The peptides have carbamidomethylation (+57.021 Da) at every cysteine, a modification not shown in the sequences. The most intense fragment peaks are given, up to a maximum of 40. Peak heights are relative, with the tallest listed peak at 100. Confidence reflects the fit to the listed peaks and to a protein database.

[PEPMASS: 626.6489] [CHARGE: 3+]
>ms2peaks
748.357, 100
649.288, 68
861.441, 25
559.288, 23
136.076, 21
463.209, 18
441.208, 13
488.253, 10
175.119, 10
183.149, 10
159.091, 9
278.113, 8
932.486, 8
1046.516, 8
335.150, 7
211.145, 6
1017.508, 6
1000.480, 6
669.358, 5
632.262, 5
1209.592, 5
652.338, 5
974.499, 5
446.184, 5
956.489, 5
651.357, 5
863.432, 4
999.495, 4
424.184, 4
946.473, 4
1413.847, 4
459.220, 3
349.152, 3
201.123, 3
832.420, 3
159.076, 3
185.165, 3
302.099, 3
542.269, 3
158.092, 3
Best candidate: ETGK(carb)PIYNAIVWQCR
Certainty: medium
Alternative assignments: (carb)-ETGKPIYNAIVWQCR (very low)
The fragments leave the site open.
Source protein: Glycerol kinase (glpK, A0ABD0BJI0)
Organism: Enterobacter cloacae
Peak labels for the leading candidate: y5 at 748.357 | y4 at 649.288 | y6 at 861.441 | PIYNA internal at 559.288 | immonium Y at 136.076 | y3 at 463.209 | b4-H2O at 441.208 | PIYN internal at 488.253 | y1 at 175.119 | PI-CO internal at 183.149 | immonium W at 159.091 | YN internal at 278.113 | y7 at 932.486 | y8 at 1046.516 | y2 at 335.150 | PI internal at 211.145 | b9 at 1017.508 | b9-NH3 at 1000.480 | b6 at 669.358 | y4-NH3 at 632.262 | y9 at 1209.592 | b6-NH3 at 652.338 | y3-NH3 at 446.184 | b9-H2O at 999.495 | b4 at 459.220 | YNA internal at 349.152 | b7 at 832.420 | TG internal at 159.076 | y1-NH3 at 158.092

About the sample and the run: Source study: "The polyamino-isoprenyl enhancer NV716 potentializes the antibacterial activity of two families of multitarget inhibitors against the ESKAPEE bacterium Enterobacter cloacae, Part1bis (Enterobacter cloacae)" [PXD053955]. Derived from Enterobacter cloacae. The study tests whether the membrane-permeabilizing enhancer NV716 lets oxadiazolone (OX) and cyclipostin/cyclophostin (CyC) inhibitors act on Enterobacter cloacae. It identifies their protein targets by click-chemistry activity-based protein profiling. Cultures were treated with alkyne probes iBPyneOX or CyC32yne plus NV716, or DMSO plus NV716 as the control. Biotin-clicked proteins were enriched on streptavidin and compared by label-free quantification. Conditions of this sample: strain: ATCC 23355; material: cell lysate; extract: streptavidin enrichment of click-labelled proteins. The proteins had been digested by trypsin. Source instrument: Q Exactive Plus. The peak lists were processed by MaxQuant, which moves fragments of known charge to their 1+ m/z.